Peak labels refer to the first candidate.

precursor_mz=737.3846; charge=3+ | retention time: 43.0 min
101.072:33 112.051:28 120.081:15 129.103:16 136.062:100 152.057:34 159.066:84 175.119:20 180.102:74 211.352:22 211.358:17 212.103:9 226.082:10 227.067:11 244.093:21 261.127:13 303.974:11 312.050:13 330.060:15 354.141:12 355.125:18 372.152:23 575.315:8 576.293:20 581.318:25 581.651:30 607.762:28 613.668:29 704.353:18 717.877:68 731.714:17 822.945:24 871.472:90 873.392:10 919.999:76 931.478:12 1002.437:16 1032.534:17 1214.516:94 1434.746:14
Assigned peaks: 871.472 y15++, 919.999 y16++, 717.877 y12++, 101.072 a1, 613.668 y16+++, 822.945 y14++, 372.152 b3, 244.093 b2, 175.119 y1, 355.125 b3-NH3, 731.714 parent-NH3+++, 1032.534 y18-H2O++, 1434.746 y12, 354.141 b3-H2O, 227.067 b2-NH3, 226.082 b2-H2O, 575.315 y5
Top hit: QDQPPPLPQQQQHLALSER
Conf.: fairly high, 90%
Precursor error: +3.6 ppm
Matched intensity: 41%
Bond coverage: 7 of 18
Source protein: Proline-rich protein 3 (Prr3, Q811B5)
Residues: 7-25
Protein's organism: Mus musculus
Residues the ladder does not order: Q1-D2, P6-L7, P8-L14, A15-E18

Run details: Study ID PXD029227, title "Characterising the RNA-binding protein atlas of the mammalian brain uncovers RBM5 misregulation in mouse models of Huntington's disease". This sample is of Mus musculus origin. The sample: material: brain hemisphere dissociated cells; genotype: wild type (R6/2 littermate); treatment: UV cross-linked (254 nm); extract: oligo(dT) pull-down of RNA-bound peptides; method: Q Exactive HF, C18 nanoLC, DDA. The peptides come from proteins digested with trypsin. Ion dissociation was performed by HCD.